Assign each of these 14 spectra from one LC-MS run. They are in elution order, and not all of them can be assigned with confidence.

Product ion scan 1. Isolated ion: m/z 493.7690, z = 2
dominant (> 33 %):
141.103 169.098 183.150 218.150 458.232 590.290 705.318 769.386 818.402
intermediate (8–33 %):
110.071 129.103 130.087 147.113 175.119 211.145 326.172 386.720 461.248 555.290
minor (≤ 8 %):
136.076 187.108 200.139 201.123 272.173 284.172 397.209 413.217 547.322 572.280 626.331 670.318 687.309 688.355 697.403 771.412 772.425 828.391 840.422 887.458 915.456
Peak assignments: 147.113 = y1 +K, 218.150 = y2 +A, 772.425 = y7, 386.720 = y7²⁺, 887.458 = y8 +D, 458.232 = b4, 555.290 = b5 +P, 769.386 = b7 +VD, 840.422 = b8 +A, 129.103 = y1-H2O, 130.087 = y1-NH3, 200.139 = y2-H2O, 201.123 = y2-NH3, 187.108 = a2
First choice: VDSRPVDAK, very strong, 98%
Elemental formula: C41H71N13O15 | Explained intensity: 35% | Bonds covered: 6 of 8 | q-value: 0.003 | Source protein: CHK kinase-like domain-containing protein (101744771, A0A8R2DNN7) | Taxon: Bombyx mori | Specificity: one end was not made by the enzyme | Stretches of unproven order: S3-R4, V6-D7

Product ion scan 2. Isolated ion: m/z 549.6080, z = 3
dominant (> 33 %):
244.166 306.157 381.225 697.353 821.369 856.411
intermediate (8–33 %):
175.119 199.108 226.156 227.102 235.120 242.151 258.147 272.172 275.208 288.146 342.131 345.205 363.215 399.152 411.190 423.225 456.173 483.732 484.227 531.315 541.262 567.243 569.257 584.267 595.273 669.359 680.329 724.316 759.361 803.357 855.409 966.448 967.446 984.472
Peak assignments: 423.225 = y3 +FEK, 595.273 = y5 +GD, 724.316 = y6 +E, 821.369 = y7 +P, 411.190 = y7²⁺, 759.361 = y13²⁺, 226.156 = b2 +KP, 584.267 = b5 +EDN, 697.353 = b6 +L, 258.147 = y2-H2O, 803.357 = y7-H2O, 227.102 = b4-NH3²⁺, 567.243 = b5-NH3, 680.329 = b6-NH3, 669.359 = a6, 342.131 = internal PED, 399.152 = internal PEGD, 456.173 = internal PEDN, 569.257 = internal PEDNL
First choice: KPEDNLKPEGDFEK at M+1, very strong, 99%
Elemental formula: C72H112N18O26 | Explained intensity: 44% | Bonds covered: 8 of 13 | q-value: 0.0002 | Stretches of unproven order: E3-N5, G10-D11, F12-K14

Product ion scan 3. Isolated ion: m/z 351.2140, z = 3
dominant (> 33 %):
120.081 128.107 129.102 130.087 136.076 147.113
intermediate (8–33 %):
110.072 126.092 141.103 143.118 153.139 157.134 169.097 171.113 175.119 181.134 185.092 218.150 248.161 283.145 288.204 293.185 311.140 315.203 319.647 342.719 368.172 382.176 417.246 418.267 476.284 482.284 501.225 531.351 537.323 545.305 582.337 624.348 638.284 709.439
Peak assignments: 147.113 = y1 +K, 218.150 = y2 +A, 315.203 = y3 +P, 624.348 = b5, 129.102 = y1-H2O, 130.087 = y1-NH3, 128.107 = a1
First choice: (ac)-LNRPTIPAK, moderate, 70%

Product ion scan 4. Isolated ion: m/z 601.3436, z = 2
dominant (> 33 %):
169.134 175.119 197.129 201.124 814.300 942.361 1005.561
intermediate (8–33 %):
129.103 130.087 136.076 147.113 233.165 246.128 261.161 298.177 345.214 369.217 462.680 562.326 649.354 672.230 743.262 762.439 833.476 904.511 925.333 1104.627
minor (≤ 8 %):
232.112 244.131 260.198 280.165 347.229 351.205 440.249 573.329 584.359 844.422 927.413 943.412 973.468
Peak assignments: 147.113 = y1 +K, 347.229 = y3 +TV, 562.326 = y5 +SQ, 649.354 = y6 +S, 762.439 = y7 +L, 833.476 = y8 +A, 904.511 = y9 +A, 1005.561 = y10 +T, 1104.627 = y11 +V, 197.129 = b2 +PV, 298.177 = b3 +T, 369.217 = b4 +A, 440.249 = b5 +A, 129.103 = y1-H2O, 130.087 = y1-NH3, 280.165 = b3-H2O, 351.205 = b4-H2O, 169.134 = a2, 201.124 = internal VT, 244.131 = internal TAA
First choice: PVTAALSSQTVK, very strong, 99%
Elemental formula: C52H92N14O18 | Explained intensity: 60% | Bonds covered: 9 of 11 | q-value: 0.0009 | Stretches of unproven order: S8-Q9, T10-V11

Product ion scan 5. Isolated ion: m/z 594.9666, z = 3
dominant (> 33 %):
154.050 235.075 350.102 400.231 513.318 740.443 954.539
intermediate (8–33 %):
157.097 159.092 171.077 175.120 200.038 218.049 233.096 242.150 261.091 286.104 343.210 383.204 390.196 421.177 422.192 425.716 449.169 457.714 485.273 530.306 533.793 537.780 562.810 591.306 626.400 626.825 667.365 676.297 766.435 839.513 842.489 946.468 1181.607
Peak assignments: 175.120 = y1 +R, 530.306 = y4 +QLN, 667.365 = y5 +H, 766.435 = y6 +V, 533.793 = y10²⁺, 1181.607 = y11 +N(deam), 591.306 = y11²⁺, 626.825 = y12²⁺ +A, 157.097 = b2 +VG, 159.092 = imm W
First choice: VGSTWAN(deam)SGGVVHQLNR, strong, 90%
Elemental formula: C76H119N25O25 | Explained intensity: 15% | Bonds covered: 8 of 16 | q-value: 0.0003 | Stretches of unproven order: V1-G2, S3-W5, S8-V11, Q14-N16

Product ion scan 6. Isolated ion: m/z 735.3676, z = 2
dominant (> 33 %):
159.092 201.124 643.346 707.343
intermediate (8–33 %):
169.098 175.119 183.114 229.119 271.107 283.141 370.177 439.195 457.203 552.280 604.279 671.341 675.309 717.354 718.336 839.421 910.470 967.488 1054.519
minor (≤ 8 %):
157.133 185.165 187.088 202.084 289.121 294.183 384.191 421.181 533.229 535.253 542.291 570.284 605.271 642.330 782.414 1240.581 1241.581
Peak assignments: 294.183 = y2 +FK, 782.414 = y8, 839.421 = y9 +G, 910.470 = y10 +A, 967.488 = y11 +G, 1054.519 = y12 +S, 1240.581 = y13 +W, 229.119 = b2 +EV, 201.124 = a2, 159.092 = imm W, 1241.581 = y13 M+1
First choice: EVWSGAGSATSAAFK at M+1, strong, 90%
Elemental formula: C65H97N17O22 | Explained intensity: 34% | Bonds covered: 7 of 14 | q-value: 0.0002 | Stretches of unproven order: E1-V2, S8-A13, F14-K15

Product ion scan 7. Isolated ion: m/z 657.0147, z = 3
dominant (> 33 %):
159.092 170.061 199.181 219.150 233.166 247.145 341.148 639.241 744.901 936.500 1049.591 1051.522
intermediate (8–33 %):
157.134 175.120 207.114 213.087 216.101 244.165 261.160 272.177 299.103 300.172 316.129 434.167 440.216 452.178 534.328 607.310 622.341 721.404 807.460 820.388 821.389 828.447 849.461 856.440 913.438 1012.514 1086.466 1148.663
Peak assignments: 534.328 = y4, 807.460 = y7 +SSV, 936.500 = y8 +E, 1049.591 = y9 +I, 1148.663 = y10 +V, 744.901 = y13²⁺ +PDQ, 247.145 = b2 +FV, 821.389 = b7, 219.150 = a2, 341.148 = internal PDQ, 440.216 = internal PDQV
First choice: FVYAPDQVIESSVTK(cam)TK, very weak, 35%

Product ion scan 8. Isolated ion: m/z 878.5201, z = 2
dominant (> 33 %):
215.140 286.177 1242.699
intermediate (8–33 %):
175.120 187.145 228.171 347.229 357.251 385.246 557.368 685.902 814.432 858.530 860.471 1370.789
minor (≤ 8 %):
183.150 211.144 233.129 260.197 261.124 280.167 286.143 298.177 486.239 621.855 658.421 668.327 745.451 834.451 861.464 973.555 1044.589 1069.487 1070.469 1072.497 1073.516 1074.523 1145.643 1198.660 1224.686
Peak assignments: 260.197 = y2 +LK, 347.229 = y3 +S, 557.368 = y5 +PI, 658.421 = y6 +T, 745.451 = y7 +S, 858.530 = y8 +L, 973.555 = y9 +D, 1044.589 = y10 +A, 1145.643 = y11 +T, 1242.699 = y12 +P, 621.855 = y12²⁺, 1370.789 = y13 +K, 685.902 = y13²⁺, 215.140 = b2 +TI, 286.177 = b3 +A, 385.246 = b4 +V, 1198.660 = b12, 1224.686 = y12-H2O, 187.145 = a2, 357.251 = a4, 183.150 = internal PI-CO, 211.144 = internal PI, 228.171 = internal VK, 280.167 = internal PIS-H2O, 298.177 = internal PIS
First choice: TIAVKPTADLSTPISLK at M+1, very strong, 99%
Elemental formula: C79H139N19O25 | Explained intensity: 81% | Bonds covered: 13 of 16 | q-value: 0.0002 | Source protein: Integrin alpha3 (101746113, A0A076JQH6) | Taxon: Bombyx mori | Stretches of unproven order: T1-I2, P13-I14, L16-K17

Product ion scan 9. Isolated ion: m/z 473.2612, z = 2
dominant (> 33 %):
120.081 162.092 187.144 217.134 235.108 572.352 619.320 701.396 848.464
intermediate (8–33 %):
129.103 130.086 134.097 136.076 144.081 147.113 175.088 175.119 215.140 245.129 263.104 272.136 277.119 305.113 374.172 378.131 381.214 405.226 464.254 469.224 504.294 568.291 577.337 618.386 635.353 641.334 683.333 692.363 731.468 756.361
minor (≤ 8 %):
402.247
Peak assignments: 175.119 = y1 +R, 402.247 = y3 +IN, 572.352 = y5 +VA, 701.396 = y6 +E, 848.464 = y7 +F, 245.129 = b2 +PF, 374.172 = b3 +E, 272.136 = y2-NH3, 217.134 = a2, 464.254 = p-H2O²⁺, 277.119 = internal FE, 120.081 = imm F
First choice: PFEVAINR, very strong, 99%
Elemental formula: C43H68N12O12 | Explained intensity: 46% | Bonds covered: 5 of 7 | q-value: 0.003 | Specificity: one end was not made by the enzyme | Stretches of unproven order: V4-A5, I6-N7

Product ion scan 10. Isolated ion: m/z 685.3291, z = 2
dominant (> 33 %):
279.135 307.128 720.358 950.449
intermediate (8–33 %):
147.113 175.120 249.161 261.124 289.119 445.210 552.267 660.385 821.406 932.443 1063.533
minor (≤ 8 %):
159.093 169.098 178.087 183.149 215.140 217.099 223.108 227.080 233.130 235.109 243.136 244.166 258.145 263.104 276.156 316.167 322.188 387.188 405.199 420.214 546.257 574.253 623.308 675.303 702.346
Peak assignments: 147.113 = y1 +K, 276.156 = y2 +E, 405.199 = y3 +E, 552.267 = y4 +F, 623.308 = y5 +A, 720.358 = y6 +P, 821.406 = y7 +T, 950.449 = y8 +E, 1063.533 = y9 +I, 307.128 = b2 +(ac)-TY, 420.214 = b3 +I, 258.145 = y2-H2O, 387.188 = y3-H2O, 702.346 = y6-H2O, 932.443 = y8-H2O, 289.119 = b2-H2O, 279.135 = a2, 169.098 = internal PA, 215.140 = internal IE-CO, 243.136 = internal IE, 316.167 = internal PAF, 445.210 = internal PAFE, 574.253 = internal PAFEE
First choice: (ac)-TYIETPAFEEK, strong, 85%
Elemental formula: C63H92N12O22 | Explained intensity: 79% | Bonds covered: 9 of 10 | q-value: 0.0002 | Stretches of unproven order: T1-Y2

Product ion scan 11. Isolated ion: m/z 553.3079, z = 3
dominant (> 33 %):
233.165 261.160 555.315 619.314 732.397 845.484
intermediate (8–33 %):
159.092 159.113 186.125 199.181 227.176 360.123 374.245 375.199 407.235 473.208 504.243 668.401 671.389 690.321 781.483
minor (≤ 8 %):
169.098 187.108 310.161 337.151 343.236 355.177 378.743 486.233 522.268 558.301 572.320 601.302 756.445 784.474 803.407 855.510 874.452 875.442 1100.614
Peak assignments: 375.199 = y3 +NNK, 504.243 = y4 +E, 690.321 = y5 +W, 803.407 = y6 +L, 874.452 = y7 +A, 1100.614 = y9 +LI, 187.108 = b2 +VS, 558.301 = b4 +WK(cam), 671.389 = b5 +L, 784.474 = b6 +I, 855.510 = b7 +A, 486.233 = y4-H2O, 337.151 = y5-NH3²⁺, 169.098 = b2-H2O, 355.177 = b3-H2O, 159.113 = a2, 572.320 = internal SWK(cam)L, 159.092 = imm W
First choice: VSWK(cam)LIALWENNK, moderate, 70%; or (cam)-VSWKLIALWENNK, very weak, 5%
These differ only in where the modification sits.

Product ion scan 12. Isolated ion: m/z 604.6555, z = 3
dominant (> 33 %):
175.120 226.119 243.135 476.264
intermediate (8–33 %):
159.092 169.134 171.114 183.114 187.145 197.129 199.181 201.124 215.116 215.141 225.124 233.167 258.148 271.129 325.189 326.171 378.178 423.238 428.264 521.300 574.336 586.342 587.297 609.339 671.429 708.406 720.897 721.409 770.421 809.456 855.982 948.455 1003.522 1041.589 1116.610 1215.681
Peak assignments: 708.406 = y6, 1116.610 = y10, 1215.681 = y11 +V, 720.897 = y13²⁺ +PQ, 271.129 = b2 +(ac)-DL, 809.456 = b7, 1003.522 = b9 +GH, 258.148 = y2-H2O, 243.135 = a2, 325.189 = internal PQV, 423.238 = internal HTAL
First choice: (ac)-DLTPQVLGHTALFTEK, very weak, 35%

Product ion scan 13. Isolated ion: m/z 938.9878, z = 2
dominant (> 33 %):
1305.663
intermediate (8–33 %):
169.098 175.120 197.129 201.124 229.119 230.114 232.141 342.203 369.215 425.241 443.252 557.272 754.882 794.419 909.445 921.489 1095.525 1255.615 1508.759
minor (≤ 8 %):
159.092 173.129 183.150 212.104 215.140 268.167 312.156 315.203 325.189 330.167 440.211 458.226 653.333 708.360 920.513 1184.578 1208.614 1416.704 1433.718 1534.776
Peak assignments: 315.203 = y3 +PAK, 557.272 = y10²⁺, 1184.578 = y11 +A, 1255.615 = y12 +A, 1508.759 = y15 +PGV, 754.882 = y15²⁺, 169.098 = b2 +AP, 268.167 = b3 +V, 369.215 = b4 +T, 201.124 = y2-NH3, 1095.525 = y10-H2O, 325.189 = internal PGVA
First choice: APVTPGVAADLSHMNTPAK, strong, 90%
Elemental formula: C81H133N23O26S | Explained intensity: 27% | Bonds covered: 7 of 18 | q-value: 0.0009 | Source protein: Malate dehydrogenase (A0A8R2AS55) | Taxon: Bombyx mori | Specificity: one end was not made by the enzyme | Stretches of unproven order: A1-P2, P5-V7, D10-T16, P17-K19
Probable co-eluting peptide: IDITQPLWDQSTFVGR [z=2] - 175.120 = y1, 229.119 = b2, 232.141 = y2, 342.203 = b3, 443.252 = b4, 794.419 = y7, 909.445 = y8, 1208.614 = y10, 1305.663 = y11, 1433.718 = y12, 1534.776 = y13

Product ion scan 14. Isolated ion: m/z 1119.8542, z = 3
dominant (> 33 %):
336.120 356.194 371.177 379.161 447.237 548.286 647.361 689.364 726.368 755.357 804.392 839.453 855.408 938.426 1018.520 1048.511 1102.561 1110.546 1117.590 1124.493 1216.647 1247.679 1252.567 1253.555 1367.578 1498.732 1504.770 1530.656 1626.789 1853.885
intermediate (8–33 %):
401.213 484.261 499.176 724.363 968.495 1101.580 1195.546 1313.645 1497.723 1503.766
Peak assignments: 447.237 = y4, 548.286 = y5 +T, 647.361 = y6 +V, 938.426 = y8 +C(cam)M, 1124.493 = y10 +GE, 1195.546 = y11 +A, 1252.567 = y12 +G, 1367.578 = y13 +N(deam), 1530.656 = y14 +Y, 356.194 = b3 +NIQ, 726.368 = b6 +PIC(cam), 839.453 = b7 +L, 1117.590 = b11-H2O, 336.120 = internal YN(deam)G, 371.177 = internal PIC(cam), 484.261 = internal PIC(cam)L
First choice: NIQPIC(cam)LPAAGETLDAYYN(deam)GAGEC(cam)MVTGWGK, strong, 90%
Elemental formula: C146H221N37O48S3 | Explained intensity: 47% | Bonds covered: 12 of 30 | Stretches of unproven order: N1-Q3, P4-C6, P8-Y17, G22-E23, C24-M25, G28-K31

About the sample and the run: Organism: Bombyx mori. Sample details: material: whole animal; time: pupa, day 3 post-pupation; stage: pupa. Proteins were proteolysed with trypsin. Precursors were fragmented using HCD; instrument: Orbitrap Exploris 480.